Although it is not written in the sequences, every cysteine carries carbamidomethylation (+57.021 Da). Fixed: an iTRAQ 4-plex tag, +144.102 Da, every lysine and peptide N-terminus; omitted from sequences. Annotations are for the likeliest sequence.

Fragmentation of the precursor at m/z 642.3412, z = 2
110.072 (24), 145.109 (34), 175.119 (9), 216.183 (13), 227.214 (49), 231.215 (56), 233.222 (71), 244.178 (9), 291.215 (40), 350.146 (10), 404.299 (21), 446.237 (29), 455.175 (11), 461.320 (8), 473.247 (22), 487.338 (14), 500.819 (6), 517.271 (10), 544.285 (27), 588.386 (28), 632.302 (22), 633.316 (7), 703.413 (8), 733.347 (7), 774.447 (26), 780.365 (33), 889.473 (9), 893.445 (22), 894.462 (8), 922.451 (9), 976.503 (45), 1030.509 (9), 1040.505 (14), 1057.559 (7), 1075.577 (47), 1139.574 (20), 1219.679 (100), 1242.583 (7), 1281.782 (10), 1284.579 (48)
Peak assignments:
291.215,y1
404.299,y2
1040.505,y8
244.178,b1
446.237,b3
517.271,b4
632.302,b5
733.347,b6
487.338,y3-CH4SO
588.386,y4-CH4SO
703.413,y5-CH4SO
774.447,y6-CH4SO
889.473,y7-CH4SO
976.503,y8-CH4SO
216.183,a1
145.109,whole tag
Interpretation: VSDADTM[Oxidation]LK 0.99
Mods: oxidation on M7; Elemental formula: C48[13C]6H94N12[15N]2O19S; Cleavages seen: 7 of 8; Protein's organism: Neisseria gonorrhoeae; Observed mass: 1282.668 Da; Order not shown by the fragments: S2-D3
Probably mixed in: DVNAHPDHIACSSLSR/3 at m/z 641.65, with y1 175.119, b3 473.247, b4 544.285, y7 780.365, y8 893.445, y9 1030.509, y11 1242.583

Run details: The sample was prepared from Neisseria gonorrhoeae. Sample details: material: cells; medium: GC agar; time: 20 h growth; extract: whole-cell lysate, tryptic peptides; itraq channels: reference strain ATCC 49226 (114) and three cephalosporin-resistant clinical isolates (115, 116, 117). Digestion: trypsin. Spectrometer: Q Exactive.